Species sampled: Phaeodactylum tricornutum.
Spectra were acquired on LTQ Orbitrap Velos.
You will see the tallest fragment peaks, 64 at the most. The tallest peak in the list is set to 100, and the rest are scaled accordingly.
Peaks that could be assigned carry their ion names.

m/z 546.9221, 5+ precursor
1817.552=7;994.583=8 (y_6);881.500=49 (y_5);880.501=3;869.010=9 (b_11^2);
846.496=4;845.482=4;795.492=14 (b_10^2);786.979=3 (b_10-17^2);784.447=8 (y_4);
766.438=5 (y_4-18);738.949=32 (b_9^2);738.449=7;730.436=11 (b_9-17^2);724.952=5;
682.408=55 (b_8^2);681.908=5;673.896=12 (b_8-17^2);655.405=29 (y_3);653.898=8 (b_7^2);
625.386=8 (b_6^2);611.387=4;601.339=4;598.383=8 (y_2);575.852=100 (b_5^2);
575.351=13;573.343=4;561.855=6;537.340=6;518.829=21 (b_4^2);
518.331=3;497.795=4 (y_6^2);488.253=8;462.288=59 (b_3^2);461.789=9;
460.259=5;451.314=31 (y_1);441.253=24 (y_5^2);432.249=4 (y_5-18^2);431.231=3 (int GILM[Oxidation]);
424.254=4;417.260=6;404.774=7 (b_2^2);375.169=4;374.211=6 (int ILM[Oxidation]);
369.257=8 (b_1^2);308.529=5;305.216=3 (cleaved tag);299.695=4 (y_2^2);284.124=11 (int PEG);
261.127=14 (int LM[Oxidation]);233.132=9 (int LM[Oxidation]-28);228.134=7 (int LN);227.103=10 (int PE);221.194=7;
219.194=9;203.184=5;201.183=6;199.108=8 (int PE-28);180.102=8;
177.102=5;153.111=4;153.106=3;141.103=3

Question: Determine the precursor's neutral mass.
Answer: The neutral mass is 2729.574 Da, from (m/z − 1.00728) × 5.

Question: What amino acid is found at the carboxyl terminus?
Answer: The residue is lysine (K).

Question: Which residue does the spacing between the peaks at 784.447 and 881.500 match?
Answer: The match is proline (P): gap 97.053, residue mass 97.053.

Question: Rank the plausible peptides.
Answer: [iTRAQ8plex]-K[iTRAQ8plex]ADLNVGGILM[Oxidation]LPEGFK[iTRAQ8plex]
ID confidence: 99%
Other contenders: none found

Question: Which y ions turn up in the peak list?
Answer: y1, y2, y3, y4, y5 and y6.

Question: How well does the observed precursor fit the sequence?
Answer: The m/z calculates to 546.9256, so the error is -6.5 ppm.

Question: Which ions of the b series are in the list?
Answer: b1, b2, b3, b4, b5, b6, b7, b8, b9, b10 and b11.